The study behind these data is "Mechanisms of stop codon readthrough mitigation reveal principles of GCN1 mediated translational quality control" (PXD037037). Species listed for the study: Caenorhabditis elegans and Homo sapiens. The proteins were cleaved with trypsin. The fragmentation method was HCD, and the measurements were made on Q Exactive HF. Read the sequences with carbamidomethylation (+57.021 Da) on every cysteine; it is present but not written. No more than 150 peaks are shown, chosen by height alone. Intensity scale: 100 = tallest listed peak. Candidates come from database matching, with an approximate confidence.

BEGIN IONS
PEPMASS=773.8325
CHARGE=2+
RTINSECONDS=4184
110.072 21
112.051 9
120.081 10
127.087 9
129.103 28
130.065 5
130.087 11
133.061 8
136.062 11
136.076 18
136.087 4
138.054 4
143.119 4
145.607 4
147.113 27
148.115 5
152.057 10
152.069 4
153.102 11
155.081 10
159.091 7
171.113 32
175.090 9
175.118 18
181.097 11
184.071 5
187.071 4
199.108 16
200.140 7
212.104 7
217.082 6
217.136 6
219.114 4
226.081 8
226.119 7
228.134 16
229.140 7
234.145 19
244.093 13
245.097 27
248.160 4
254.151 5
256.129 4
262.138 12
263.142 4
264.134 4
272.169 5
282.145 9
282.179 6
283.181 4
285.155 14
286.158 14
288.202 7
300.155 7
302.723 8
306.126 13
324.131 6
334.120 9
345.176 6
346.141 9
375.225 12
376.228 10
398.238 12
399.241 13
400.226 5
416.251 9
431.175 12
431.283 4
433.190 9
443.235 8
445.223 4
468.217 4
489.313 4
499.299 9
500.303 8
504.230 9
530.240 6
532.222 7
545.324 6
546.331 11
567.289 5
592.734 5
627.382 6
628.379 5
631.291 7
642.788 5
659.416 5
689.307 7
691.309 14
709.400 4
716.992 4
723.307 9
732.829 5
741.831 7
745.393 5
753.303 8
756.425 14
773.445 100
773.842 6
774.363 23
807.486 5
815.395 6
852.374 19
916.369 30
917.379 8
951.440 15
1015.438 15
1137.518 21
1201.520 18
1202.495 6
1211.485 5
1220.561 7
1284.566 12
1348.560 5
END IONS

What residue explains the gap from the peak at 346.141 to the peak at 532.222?
The observed gap, 186.081, agrees with the residue mass of tryptophan (W), 186.079.

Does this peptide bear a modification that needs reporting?
Yes, the peptide carries oxidation on M3 and oxidation on M8.

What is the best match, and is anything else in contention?
TPM[Oxidation]WVYNM[Oxidation]EESK (prob. 99%)

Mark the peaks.
y1-H2O 129.103 | y1-NH3 130.087 | immonium Y 136.076 | y1 147.113 | y1 iso1 148.115 | immonium W 159.091 | a2 171.113 | b2-H2O 181.097 | b2 199.108 | y2 234.145 | b3-CH4SO 282.145 | y3-H2O 345.176 | b3 346.141 | int(PM[Oxidation]W) 431.175 | int(M[Oxidation]WV) 433.190 | a4 504.230 | int(PM[Oxidation]WV) 530.240 | b4 532.222 | b5-CH4SO 567.289 | b5 631.291 | y6-CH4SO 689.307 | y11-CH4SO++ 691.309 | y11++ 723.307 | p-CH4SO++ 741.831 | y6 753.303 | y7-CH4SO 852.374 | y7 916.369 | y7 iso1 917.379 | y8-CH4SO 951.440 | y8 1015.438 | y9-CH4SO 1137.518 | y9 1201.520 | y10 1348.560

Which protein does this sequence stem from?
DNA topoisomerase 2 top-2 (top-2, Q23670, Caenorhabditis elegans), residues 93 to 104.

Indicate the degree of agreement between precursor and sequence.
theoretical_mz=773.8313; error=+1.6 ppm.

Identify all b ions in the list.
b2, b3, b4 and b5.

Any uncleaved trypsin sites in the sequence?
Zero missed sites.